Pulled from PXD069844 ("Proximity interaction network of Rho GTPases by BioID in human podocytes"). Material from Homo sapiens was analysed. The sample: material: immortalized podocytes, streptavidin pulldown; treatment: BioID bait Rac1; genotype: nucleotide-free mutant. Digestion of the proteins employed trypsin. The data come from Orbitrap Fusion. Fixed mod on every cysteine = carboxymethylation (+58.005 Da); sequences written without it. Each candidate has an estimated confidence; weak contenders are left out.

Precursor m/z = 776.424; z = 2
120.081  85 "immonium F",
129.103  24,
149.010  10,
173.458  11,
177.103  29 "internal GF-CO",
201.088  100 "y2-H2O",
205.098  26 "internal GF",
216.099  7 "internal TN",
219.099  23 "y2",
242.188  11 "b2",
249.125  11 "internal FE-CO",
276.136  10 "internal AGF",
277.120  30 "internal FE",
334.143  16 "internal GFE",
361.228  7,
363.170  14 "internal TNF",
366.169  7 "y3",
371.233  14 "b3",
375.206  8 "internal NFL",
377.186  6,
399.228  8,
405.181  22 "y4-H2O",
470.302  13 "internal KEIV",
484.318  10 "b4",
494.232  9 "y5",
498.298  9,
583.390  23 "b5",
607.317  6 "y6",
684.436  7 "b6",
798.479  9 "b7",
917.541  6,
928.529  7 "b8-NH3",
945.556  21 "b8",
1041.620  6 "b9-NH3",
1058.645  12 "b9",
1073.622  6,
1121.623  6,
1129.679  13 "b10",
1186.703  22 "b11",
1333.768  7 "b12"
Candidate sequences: {"LKEIVTNFLAGFEA": "confident"}
PTMs: none | Chemical formula: C73H114N16O21 | Protein match: ATP synthase F(1) complex subunit alpha, mitochondrial (ATP5F1A, P25705) | Location: 540-553 | Taxon: Homo sapiens | Order taken from the database: L1-K2, E13-A14